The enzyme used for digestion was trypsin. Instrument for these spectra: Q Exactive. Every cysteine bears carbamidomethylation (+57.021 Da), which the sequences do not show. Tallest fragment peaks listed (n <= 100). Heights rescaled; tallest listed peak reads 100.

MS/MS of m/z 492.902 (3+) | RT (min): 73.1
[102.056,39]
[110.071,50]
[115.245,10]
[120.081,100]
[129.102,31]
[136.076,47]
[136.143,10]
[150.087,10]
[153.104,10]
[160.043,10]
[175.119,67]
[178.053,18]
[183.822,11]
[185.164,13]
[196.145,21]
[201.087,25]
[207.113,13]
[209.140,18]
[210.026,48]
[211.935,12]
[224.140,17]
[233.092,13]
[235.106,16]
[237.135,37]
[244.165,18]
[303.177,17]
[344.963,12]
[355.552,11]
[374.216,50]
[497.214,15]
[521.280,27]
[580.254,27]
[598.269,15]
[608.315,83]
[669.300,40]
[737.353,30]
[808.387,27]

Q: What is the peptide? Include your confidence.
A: HVMETAAESFAQR
Conf.: 0.99

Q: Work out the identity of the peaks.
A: immonium E 102.056 | immonium H 110.071 | immonium F 120.081 | y1 175.119 | int AE 201.087 | int SF-28 207.113 | a2 209.140 | int SF 235.106 | b2 237.135 | y2 303.177 | y3 374.216 | b4 497.214 | y4 521.280 | b5-18 580.254 | b5 598.269 | y5 608.315 | b6 669.300 | y6 737.353 | y7 808.387

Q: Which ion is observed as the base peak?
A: m/z 120.081 is labelled immonium F, which refers to the immonium ion of phenylalanine.

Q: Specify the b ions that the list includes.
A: b2, b4, b5 and b6.

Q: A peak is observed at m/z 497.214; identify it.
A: The signal at m/z 497.214 is annotated b4: the first 4 residues (HVME), charge 1+.

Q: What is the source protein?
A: Dnaj-like protein (LtaPh_3011400, A0A640KMY6, Leishmania tarentolae), residues 291 to 303.